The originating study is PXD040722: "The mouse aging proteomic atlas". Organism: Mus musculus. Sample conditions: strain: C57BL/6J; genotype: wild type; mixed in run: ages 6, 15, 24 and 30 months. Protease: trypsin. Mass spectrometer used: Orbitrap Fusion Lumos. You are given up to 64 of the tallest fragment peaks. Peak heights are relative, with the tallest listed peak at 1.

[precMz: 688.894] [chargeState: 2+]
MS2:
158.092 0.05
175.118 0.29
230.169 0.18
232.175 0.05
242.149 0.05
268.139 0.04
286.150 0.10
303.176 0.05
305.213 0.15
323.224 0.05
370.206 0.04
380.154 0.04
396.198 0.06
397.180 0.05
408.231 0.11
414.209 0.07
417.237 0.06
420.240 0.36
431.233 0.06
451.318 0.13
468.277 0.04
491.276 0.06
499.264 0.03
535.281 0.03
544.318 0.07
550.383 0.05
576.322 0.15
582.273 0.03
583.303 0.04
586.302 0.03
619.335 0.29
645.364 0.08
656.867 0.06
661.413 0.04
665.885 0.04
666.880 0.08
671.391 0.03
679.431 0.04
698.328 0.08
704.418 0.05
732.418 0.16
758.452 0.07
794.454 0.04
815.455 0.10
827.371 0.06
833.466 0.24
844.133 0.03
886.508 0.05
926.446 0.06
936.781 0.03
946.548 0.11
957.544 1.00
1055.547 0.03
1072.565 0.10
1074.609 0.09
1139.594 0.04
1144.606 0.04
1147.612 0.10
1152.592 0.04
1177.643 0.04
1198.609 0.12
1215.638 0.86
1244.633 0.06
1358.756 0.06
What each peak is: {"158.092": "y1-NH3", "175.118": "y1", "242.149": "int QL", "286.150": "y2-NH3", "303.176": "y2", "305.213": "tag ion", "370.206": "int LQQ", "414.209": "y3-NH3", "420.240": "b1", "431.233": "y3", "491.276": "b2", "544.318": "y4", "619.335": "b3", "645.364": "y5", "704.418": "a4", "732.418": "b4", "758.452": "y6", "815.455": "b5-H2O", "833.466": "b5", "886.508": "y7", "946.548": "b6", "957.544": "y8", "1074.609": "b7"}
Putative IDs:
- (+304.21)-DAQLTLQQR (secure)
Formula: C52[13C]7H102N16[15N]2O19
Share of listed intensity explained: 52%
Cleavages seen: 8 of 8
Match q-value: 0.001
From protein: NADH dehydrogenase [ubiquinone] 1 beta subcomplex subunit 7 (Ndufb7, Q9CR61)
Species: Mus musculus
Measured neutral mass: 1375.773 Da
Specificity: one end was not made by the enzyme